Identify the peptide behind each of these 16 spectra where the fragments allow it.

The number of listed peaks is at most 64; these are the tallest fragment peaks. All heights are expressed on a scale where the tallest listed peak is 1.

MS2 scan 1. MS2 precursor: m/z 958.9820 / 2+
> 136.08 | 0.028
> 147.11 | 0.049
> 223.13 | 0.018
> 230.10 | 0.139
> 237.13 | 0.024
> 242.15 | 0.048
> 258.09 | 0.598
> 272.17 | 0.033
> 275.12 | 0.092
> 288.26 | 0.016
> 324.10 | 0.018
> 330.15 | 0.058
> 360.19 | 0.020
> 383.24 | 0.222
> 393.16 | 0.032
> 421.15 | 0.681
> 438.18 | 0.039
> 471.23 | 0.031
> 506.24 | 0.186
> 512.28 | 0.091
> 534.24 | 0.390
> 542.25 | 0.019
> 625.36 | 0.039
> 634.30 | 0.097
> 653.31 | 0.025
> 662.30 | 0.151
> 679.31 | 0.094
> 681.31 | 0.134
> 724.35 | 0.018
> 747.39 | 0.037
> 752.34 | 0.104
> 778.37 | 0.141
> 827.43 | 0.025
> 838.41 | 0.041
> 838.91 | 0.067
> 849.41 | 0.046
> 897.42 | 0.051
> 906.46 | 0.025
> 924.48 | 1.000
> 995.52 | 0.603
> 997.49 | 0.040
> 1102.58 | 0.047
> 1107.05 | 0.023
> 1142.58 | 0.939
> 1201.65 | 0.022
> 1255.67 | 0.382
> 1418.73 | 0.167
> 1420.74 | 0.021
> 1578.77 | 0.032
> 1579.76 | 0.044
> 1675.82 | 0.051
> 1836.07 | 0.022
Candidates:
- AGLPC(cam)YIFAPSDIEHVK [near certain]
Modified residues: carbamidomethylation on C5 | Chemical formula: C88H133N21O25S | Precursor error: -0.4 ppm | Share of listed intensity explained: 85% | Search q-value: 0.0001 | Stretches of unproven order: A1-L3, S11-D12, H15-V16
Fragment matches:
Imm-Y	136.08
y1	147.11
PC(cam)-CO internal	230.10
HV internal	237.13
b3	242.15
PC(cam) internal	258.09
C(cam)Y internal	324.10
y3	383.24
PC(cam)Y internal	421.15
y4	512.28
LPC(cam)Y internal	534.24
PSDIE internal	542.25
y5	625.36
a6	634.30
b6	662.30
PSDIEH internal	679.31
PC(cam)YIF internal	681.31
PC(cam)YIFA internal	752.34
y7	827.43
y14^2+	838.41
y14^2+ 13C	838.91
y8-H2O	906.46
y8	924.48
y9	995.52
y10	1142.58
y11	1255.67
y12	1418.73
y13	1578.77
y14	1675.82

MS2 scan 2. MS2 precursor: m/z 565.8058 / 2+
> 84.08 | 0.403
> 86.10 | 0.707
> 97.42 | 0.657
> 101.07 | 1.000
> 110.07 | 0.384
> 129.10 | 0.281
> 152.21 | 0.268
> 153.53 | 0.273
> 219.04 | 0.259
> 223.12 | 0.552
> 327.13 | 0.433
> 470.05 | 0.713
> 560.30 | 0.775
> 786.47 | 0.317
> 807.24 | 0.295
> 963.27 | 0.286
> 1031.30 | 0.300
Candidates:
- ESQLILNEGK [toss-up]
Fragment matches:
Imm-K-NH3	84.08
Imm-L/I	86.10
Imm-Q	101.07
y1-H2O	129.10
b3-H2O	327.13
y5	560.30
y7	786.47

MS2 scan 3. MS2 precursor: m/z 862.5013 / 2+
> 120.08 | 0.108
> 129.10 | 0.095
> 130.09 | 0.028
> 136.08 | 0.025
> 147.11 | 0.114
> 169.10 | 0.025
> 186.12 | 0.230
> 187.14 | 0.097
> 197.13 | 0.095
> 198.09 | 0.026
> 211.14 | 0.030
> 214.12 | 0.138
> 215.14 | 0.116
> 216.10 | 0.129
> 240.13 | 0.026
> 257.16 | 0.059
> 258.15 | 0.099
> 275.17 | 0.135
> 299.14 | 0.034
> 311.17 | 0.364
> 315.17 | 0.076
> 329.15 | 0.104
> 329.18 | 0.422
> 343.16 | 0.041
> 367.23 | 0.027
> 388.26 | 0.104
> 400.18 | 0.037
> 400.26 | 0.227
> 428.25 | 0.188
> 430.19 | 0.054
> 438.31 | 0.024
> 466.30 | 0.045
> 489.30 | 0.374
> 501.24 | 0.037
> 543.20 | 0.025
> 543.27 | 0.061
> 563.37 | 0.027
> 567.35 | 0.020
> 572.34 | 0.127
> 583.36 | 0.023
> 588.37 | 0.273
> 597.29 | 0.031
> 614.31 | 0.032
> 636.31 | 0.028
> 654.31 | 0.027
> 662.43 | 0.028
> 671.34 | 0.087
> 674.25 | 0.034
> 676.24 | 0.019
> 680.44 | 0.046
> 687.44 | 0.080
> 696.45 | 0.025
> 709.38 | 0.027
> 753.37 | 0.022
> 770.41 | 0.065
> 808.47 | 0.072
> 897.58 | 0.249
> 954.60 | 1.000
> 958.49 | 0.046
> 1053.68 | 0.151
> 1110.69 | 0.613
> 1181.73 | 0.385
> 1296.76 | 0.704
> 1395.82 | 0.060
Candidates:
- LTNVDAGVGPLVVTLQK [near certain]
Modified residues: none | Chemical formula: C77H134N20O24 | Precursor error: +0.0 ppm | Share of listed intensity explained: 89% | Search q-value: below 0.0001 | Stretches of unproven order: L1-T2, P10-L11
Fragment matches:
y1-H2O	129.10
y1-NH3	130.09
y1	147.11
NV-CO internal	186.12
a2	187.14
b2-H2O	197.13
TN-H2O internal	198.09
PL internal	211.14
NV internal	214.12
b2	215.14
TN internal	216.10
y2-H2O	257.16
y2-NH3	258.15
y2	275.17
b3-H2O	311.17
TNV internal	315.17
NVD internal	329.15
b3	329.18
VDAG internal	343.16
VGPL internal	367.23
y3	388.26
NVDA internal	400.18
a4	400.26
b4	428.25
TNVD internal	430.19
y4	489.30
b5	543.27
y5	588.37
b6-NH3	597.29
b6	614.31
b7-NH3	654.31
b7	671.34
y6	687.44
b8-NH3	753.37
b8	770.41
y8	897.58
y9	954.60
y10	1053.68
y11	1110.69
y12	1181.73
y13	1296.76
y14	1395.82

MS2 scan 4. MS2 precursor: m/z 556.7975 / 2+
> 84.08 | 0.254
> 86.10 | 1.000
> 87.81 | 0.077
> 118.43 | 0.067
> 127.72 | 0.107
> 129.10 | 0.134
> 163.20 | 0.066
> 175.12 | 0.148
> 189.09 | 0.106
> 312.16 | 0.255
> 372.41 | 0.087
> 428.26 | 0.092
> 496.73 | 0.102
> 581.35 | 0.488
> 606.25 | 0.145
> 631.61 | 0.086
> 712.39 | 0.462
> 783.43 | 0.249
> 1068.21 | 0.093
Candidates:
- ESLAMGVHLR [very likely]
Modified residues: none | Chemical formula: C47H81N15O14S | Precursor error: -0.3 ppm | Share of listed intensity explained: 67% | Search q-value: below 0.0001 | Stretches of unproven order: E1-L3, G6-L9
Fragment matches:
Imm-L/I	86.10
y1	175.12
a2	189.09
b3-H2O	312.16
y5	581.35
y6	712.39
y7	783.43

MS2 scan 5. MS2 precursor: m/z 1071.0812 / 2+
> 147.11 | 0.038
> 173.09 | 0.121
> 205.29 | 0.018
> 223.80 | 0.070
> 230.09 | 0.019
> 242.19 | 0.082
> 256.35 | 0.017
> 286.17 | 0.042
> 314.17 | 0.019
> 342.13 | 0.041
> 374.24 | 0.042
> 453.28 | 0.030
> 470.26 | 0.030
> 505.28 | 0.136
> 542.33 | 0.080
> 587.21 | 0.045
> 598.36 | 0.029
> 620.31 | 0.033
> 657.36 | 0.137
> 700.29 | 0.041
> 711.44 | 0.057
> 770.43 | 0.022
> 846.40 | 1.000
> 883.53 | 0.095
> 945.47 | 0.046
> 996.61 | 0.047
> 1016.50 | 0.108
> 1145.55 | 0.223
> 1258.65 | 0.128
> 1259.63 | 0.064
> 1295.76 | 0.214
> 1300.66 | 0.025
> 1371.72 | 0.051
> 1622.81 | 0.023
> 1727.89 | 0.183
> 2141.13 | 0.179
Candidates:
- TALKGADLLIEAVPEDMNLK [near certain]
Modified residues: none | Chemical formula: C94H161N23O31S | Precursor error: +1.3 ppm | Share of listed intensity explained: 84% | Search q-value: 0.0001 | Stretches of unproven order: T1-A2, G5-A6, P14-E15, N18-L19
Fragment matches:
y1	147.11
b2	173.09
y2-H2O	242.19
b3	286.17
IEA internal	314.17
PED internal	342.13
y3	374.24
b5-H2O	453.28
y4	505.28
b6	542.33
PEDMN internal	587.21
y5	620.31
b7	657.36
PEDMNL internal	700.29
y7	846.40
b9	883.53
y8	945.47
b10	996.61
y9	1016.50
y10	1145.55
y11	1258.65
b13	1295.76
y12	1371.72
y16	1727.89

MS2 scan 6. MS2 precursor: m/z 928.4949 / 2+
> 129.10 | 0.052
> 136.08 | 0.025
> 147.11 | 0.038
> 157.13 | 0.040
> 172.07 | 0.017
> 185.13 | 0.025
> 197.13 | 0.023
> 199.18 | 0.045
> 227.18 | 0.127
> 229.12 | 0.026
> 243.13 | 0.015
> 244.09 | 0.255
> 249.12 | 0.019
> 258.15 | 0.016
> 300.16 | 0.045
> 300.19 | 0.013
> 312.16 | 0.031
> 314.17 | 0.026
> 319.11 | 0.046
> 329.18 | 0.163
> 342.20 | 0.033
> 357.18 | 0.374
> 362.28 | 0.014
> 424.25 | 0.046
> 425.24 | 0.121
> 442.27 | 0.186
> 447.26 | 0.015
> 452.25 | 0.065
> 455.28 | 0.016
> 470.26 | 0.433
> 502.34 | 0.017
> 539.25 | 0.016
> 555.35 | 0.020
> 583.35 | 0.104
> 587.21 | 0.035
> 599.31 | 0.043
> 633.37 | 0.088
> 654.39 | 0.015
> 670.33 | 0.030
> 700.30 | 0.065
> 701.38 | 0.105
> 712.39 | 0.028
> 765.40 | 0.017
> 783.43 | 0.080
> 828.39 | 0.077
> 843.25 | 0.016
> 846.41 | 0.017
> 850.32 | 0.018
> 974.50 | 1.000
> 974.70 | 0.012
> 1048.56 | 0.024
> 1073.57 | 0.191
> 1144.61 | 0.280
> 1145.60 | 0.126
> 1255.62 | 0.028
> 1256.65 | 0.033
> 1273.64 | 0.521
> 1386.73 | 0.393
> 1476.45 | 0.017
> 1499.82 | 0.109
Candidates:
- GADLLIEAVPEDMNLKK [near certain]
Modified residues: none | Chemical formula: C81H138N20O27S | Precursor error: -0.5 ppm | Share of listed intensity explained: 83% | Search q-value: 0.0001 | Stretches of unproven order: G1-D3, P10-D12, N14-K16
Fragment matches:
y1-H2O	129.10
y1	147.11
VP internal	197.13
LL-CO internal	199.18
LL internal	227.18
DL internal	229.12
IE internal	243.13
b3	244.09
ADL internal	300.16
IEA internal	314.17
a4	329.18
DLL internal	342.20
b4	357.18
a5	442.27
b5-H2O	452.25
DLLI internal	455.28
b5	470.26
y4	502.34
a6	555.35
b6	583.35
PEDMN internal	587.21
y5	633.37
PEDMNL internal	700.30
b7	712.39
b8	783.43
y8	974.50
y9	1073.57
y10	1144.61
y11	1273.64
y12	1386.73
y13	1499.82

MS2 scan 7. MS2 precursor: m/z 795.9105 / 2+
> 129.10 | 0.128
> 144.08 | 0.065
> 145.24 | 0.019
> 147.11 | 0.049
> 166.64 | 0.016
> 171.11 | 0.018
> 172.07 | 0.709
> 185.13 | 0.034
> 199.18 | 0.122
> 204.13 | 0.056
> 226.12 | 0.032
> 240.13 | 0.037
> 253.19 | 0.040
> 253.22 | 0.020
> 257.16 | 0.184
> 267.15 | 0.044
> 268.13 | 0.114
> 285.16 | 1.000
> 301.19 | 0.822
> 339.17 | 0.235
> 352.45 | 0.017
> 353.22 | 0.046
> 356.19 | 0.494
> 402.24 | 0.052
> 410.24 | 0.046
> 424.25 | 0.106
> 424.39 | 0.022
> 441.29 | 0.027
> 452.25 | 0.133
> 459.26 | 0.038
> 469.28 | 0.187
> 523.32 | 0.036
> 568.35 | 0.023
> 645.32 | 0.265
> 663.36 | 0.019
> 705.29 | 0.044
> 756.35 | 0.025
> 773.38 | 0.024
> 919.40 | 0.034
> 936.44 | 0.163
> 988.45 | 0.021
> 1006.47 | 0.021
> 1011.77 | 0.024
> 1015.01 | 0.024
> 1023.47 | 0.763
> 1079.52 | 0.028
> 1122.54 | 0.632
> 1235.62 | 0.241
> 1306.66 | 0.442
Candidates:
- NGIALVSYQGEGTPGK [near certain]
Modified residues: none | Chemical formula: C69H111N19O24 | Precursor error: +0.9 ppm | Share of listed intensity explained: 90% | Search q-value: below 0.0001 | Stretches of unproven order: N1-G2, G10-E11
Fragment matches:
y1-H2O	129.10
a2	144.08
y1	147.11
GI internal	171.11
b2	172.07
IA internal	185.13
y2	204.13
a3	257.16
b3-H2O	267.15
b3-NH3	268.13
b3	285.16
y3	301.19
b4-NH3	339.17
b4	356.19
y4	402.24
b5-NH3	452.25
y5	459.26
b5	469.28
b6	568.35
y7	645.32
y8-NH3	756.35
y8	773.38
y9	936.44
y10	1023.47
y11	1122.54
y12	1235.62
y13	1306.66

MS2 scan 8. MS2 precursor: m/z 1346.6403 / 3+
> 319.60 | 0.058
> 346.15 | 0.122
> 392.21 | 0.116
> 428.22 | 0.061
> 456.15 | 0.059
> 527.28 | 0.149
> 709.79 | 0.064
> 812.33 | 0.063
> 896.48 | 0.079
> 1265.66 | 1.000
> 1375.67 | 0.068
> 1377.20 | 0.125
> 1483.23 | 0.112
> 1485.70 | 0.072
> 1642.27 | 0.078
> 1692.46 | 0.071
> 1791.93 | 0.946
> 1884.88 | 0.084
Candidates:
- MVDPANEMWTITC(cam)QDNGIGIPSDKVPVAVC(cam)SFLTSGK [toss-up]
Fragment matches:
b3	346.15
y4	392.21
PSDK internal	428.22
PSDKV internal	527.28
y17^2+	896.48
y12	1265.66
y26^2+	1375.67
y17	1791.93

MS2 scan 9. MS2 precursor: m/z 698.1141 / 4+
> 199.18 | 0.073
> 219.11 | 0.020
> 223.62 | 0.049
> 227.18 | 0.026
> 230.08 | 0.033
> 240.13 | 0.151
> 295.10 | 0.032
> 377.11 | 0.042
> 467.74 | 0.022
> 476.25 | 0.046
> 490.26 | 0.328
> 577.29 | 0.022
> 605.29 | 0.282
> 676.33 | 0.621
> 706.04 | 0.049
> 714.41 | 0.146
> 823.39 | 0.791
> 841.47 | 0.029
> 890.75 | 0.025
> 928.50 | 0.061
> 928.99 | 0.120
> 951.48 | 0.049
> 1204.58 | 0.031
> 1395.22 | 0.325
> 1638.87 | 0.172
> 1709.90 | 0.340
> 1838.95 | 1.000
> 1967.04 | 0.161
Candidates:
- LREWSGSLSGRPQLAAEKFADSVER [very likely]
Modified residues: none | Chemical formula: C121H193N37O39 | Precursor error: +0.6 ppm | Share of listed intensity explained: 82% | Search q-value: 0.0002 | Stretches of unproven order: L1-A15, S22-R25
Fragment matches:
FA internal	219.11
y8-NH3^2+	467.74
y8^2+	476.25
y4	490.26
y5	605.29
y6	676.33
y7	823.39
y8	951.48
precursor^2+	1395.22
b15	1638.87
b16	1709.90
b17	1838.95
b18	1967.04

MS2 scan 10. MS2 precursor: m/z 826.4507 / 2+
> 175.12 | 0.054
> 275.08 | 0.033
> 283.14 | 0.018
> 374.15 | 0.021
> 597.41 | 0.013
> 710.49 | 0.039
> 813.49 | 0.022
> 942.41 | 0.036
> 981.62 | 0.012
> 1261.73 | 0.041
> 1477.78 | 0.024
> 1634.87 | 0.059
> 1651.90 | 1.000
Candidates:
- NC(cam)VPAERDIPIVLR [very likely]
Modified residues: carbamidomethylation on C2 | Chemical formula: C71H122N22O21S | Precursor error: -0.4 ppm | Share of listed intensity explained: 93% | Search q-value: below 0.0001 | Stretches of unproven order: N1-C2, P4-E6, R7-D8, P10-L13
Fragment matches:
y1	175.12
b2	275.08
b3	374.15
y5	597.41
y6	710.49
b8	942.41
y8	981.62
y11-NH3	1261.73
b13	1477.78
precursor	1651.90

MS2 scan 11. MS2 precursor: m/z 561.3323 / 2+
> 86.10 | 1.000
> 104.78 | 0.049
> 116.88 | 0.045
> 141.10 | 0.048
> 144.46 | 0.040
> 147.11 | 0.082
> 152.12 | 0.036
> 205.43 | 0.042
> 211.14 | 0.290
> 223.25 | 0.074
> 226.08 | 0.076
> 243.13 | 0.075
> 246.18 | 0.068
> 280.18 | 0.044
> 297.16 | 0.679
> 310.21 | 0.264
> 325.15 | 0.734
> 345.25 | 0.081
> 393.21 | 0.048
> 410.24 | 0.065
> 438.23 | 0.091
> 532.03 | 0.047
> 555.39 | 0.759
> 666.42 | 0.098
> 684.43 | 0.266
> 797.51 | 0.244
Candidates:
- (pyro)-QNVLEPLVVK [near certain]
Modified residues: cyclisation to pyroglutamate on the N-terminus | Chemical formula: C52H88N12O15 | Precursor error: +0.7 ppm | Share of listed intensity explained: 91% | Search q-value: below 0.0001 | Stretches of unproven order: Q1-N2, P6-L7
Fragment matches:
Imm-L/I	86.10
y1	147.11
PL internal	211.14
b2	226.08
LE internal	243.13
y2	246.18
a3	297.16
PLV internal	310.21
b3	325.15
y3	345.25
a4	410.24
b4	438.23
y5	555.39
y6-H2O	666.42
y6	684.43
y7	797.51

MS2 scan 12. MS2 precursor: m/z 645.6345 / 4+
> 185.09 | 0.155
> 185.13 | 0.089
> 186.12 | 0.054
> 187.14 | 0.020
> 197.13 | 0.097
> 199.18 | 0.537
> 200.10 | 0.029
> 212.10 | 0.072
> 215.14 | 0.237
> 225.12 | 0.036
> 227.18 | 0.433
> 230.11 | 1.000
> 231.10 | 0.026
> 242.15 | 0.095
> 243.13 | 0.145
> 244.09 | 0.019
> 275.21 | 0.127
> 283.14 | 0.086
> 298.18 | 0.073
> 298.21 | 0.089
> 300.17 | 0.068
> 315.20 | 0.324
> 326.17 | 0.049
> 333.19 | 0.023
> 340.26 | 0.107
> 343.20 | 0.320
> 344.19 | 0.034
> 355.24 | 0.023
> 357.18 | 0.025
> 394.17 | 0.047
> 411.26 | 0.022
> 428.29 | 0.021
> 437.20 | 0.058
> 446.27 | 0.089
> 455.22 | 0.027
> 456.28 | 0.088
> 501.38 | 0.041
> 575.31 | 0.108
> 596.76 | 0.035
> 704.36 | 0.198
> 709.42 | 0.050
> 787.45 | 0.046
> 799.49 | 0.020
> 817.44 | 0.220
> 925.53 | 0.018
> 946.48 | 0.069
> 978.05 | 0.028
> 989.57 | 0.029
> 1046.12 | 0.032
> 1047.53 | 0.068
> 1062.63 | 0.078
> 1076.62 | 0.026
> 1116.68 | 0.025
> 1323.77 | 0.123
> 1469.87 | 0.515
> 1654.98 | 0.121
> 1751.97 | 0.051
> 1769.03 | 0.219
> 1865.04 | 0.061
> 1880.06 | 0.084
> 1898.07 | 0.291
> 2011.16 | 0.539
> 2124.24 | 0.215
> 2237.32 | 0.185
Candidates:
- TGAIIILENGKPSGIITERDILKK [very likely]
Modified residues: none | Chemical formula: C115H203N31O35 | Precursor error: +1.2 ppm | Share of listed intensity explained: 79% | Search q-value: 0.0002 | Stretches of unproven order: T1-A3, P12-D20
Fragment matches:
PS internal	185.09
AI internal	185.13
GK internal	186.12
IT-CO internal	187.14
IT-H2O internal	197.13
II-CO internal	199.18
b3-H2O	212.10
IT internal	215.14
LE-H2O internal	225.12
II internal	227.18
b3	230.11
TE internal	231.10
GAI internal	242.15
LE internal	243.13
EN internal	244.09
y2	275.21
AII internal	298.21
NGK internal	300.17
a4	315.20
III internal	340.26
b4	343.20
GAII internal	355.24
LEN internal	357.18
a5	428.29
b5	456.28
y4	501.38
y14^2+	799.49
b9	925.53
y19^2+	1062.63
y13	1469.87
y15	1654.98
y16	1769.03
y17-H2O	1880.06
y17	1898.07
y18	2011.16
y19	2124.24
y20	2237.32

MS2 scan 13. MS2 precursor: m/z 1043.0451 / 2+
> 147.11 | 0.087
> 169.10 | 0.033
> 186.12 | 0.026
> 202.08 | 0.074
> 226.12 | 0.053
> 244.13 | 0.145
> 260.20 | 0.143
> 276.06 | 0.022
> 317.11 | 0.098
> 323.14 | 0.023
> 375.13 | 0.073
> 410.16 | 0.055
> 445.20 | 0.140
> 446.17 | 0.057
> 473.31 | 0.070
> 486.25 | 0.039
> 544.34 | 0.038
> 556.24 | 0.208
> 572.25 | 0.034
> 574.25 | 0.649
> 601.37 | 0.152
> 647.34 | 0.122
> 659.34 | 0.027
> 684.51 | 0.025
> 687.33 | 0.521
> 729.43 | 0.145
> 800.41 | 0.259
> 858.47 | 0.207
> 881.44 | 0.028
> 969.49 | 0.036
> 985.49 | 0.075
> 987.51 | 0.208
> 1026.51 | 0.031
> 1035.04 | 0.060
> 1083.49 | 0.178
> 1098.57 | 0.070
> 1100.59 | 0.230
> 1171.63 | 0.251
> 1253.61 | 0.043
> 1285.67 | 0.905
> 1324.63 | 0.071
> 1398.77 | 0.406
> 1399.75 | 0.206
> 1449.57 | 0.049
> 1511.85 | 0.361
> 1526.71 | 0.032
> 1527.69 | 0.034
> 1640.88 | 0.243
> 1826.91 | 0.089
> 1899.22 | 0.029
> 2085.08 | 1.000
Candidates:
- SNDKEIINALEEQGANVLK [near certain]
Modified residues: none | Chemical formula: C88H149N25O33 | Precursor error: +0.3 ppm | Share of listed intensity explained: 83% | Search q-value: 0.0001 | Stretches of unproven order: S1-N2, N16-V17
Fragment matches:
y1	147.11
b2	202.08
DK internal	244.13
y2	260.20
b3	317.11
b4	445.20
y4	473.31
DKEI internal	486.25
y5	544.34
b5-H2O	556.24
b5	574.25
y6	601.37
a6	659.34
b6	687.33
y7	729.43
b7	800.41
y8	858.47
y9-H2O	969.49
b9	985.49
y9	987.51
b10	1098.57
y10	1100.59
y11	1171.63
y12	1285.67
y13	1398.77
y14	1511.85
y15	1640.88
precursor	2085.08

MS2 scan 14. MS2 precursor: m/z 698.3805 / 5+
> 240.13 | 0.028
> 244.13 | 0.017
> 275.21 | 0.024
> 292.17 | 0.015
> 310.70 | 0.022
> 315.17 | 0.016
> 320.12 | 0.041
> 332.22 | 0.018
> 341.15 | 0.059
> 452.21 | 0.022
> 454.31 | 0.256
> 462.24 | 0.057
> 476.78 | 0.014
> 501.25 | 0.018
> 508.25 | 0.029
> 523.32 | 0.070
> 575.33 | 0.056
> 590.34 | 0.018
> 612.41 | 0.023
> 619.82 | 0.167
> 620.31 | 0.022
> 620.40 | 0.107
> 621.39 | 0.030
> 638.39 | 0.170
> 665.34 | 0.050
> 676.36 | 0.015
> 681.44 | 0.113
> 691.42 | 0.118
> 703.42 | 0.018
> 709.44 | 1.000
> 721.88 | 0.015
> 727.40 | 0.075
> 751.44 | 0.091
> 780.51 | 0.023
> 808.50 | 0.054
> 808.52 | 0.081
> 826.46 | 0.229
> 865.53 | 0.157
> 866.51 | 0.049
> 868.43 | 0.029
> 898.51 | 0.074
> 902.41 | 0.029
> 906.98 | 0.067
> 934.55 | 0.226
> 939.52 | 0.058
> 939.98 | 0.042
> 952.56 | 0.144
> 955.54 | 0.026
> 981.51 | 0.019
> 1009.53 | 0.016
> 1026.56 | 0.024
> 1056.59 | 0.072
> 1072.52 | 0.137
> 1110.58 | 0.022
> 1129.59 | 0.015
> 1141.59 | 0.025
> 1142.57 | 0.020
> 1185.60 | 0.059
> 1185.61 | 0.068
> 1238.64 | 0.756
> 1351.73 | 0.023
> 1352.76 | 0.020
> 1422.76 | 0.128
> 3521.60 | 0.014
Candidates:
- RIIAPSAVGSLGFDYKPGHVALPDQFIDFTKK [near certain]
Modified residues: none | Chemical formula: C163H251N41O44 | Precursor error: -0.1 ppm | Share of listed intensity explained: 70% | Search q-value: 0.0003 | Stretches of unproven order: R1-A4, P5-A7, L11-K16, P17-V20, I27-D28, F29-T30
Fragment matches:
VGS internal	244.13
y2	275.21
YK internal	292.17
b6-H2O^2+	310.70
SAVG internal	315.17
GFD internal	320.12
PDQ internal	341.15
b4	454.31
PGHVA internal	462.24
b10^2+	476.78
y4	523.32
PGHVAL internal	575.33
y10^2+	619.82
a7	681.44
b7-H2O	691.42
b7	709.44
y6	751.44
a8	780.51
b8	808.50
b9	865.53
y7	898.51
y16^2+	906.98
b10-H2O	934.55
b10	952.56
y8	1026.56
y9	1141.59
y10	1238.64
y11	1351.73
y12	1422.76

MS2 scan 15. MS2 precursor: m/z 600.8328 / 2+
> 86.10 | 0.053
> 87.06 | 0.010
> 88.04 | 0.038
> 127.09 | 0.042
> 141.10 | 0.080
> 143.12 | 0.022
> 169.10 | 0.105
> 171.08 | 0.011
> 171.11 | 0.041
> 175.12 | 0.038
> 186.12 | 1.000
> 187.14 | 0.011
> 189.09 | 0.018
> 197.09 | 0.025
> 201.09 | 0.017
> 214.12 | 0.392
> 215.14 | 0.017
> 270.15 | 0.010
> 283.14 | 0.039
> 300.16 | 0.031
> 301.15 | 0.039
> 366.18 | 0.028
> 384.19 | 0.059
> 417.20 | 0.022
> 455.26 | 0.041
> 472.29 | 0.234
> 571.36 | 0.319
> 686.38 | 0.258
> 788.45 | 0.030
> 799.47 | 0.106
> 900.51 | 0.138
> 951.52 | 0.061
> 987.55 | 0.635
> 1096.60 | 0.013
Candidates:
- NVSTIDVPISR [near certain]
Modified residues: none | Chemical formula: C51H89N15O18 | Precursor error: +0.0 ppm | Share of listed intensity explained: 88% | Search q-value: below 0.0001 | Stretches of unproven order: N1-V2, P8-S10
Fragment matches:
Imm-L/I	86.10
a1	87.06
Imm-D	88.04
ST-H2O internal	171.08
y1	175.12
a2	186.12
TI-CO internal	187.14
ST internal	189.09
b2-NH3	197.09
b2	214.12
TI internal	215.14
b3-H2O	283.14
b3	301.15
b4-H2O	384.19
STID internal	417.20
y4-NH3	455.26
y4	472.29
y5	571.36
y6	686.38
y7	799.47
y8	900.51
y9	987.55

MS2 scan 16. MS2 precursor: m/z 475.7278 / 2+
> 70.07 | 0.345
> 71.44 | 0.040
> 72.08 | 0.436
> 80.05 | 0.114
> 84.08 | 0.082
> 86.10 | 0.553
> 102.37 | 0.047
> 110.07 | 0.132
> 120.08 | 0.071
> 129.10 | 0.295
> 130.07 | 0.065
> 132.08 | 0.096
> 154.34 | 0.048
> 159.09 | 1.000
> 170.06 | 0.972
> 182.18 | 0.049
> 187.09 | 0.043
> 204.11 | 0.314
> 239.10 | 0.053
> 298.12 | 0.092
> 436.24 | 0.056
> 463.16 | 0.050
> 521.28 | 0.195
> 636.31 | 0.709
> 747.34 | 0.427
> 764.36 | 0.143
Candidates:
- WQDAFAGR [very likely]
Modified residues: none | Chemical formula: C43H59N13O12 | Precursor error: +0.5 ppm | Share of listed intensity explained: 41% | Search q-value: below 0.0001 | Stretches of unproven order: A4-R8
Fragment matches:
Imm-F	120.08
Imm-W	159.09
b2-NH3	298.12
y5	521.28
y6	636.31
y7-NH3	747.34
y7	764.36

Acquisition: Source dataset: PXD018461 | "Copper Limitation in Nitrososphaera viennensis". The sample was obtained from Nitrososphaera viennensis EN76. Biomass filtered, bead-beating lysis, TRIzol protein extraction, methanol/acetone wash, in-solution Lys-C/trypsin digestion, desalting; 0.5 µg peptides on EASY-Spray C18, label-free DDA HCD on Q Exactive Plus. Digestion protease: trypsin. The instrument in this experiment was Q Exactive Plus. Charge deconvolution was applied to those fragments whose charge was readable.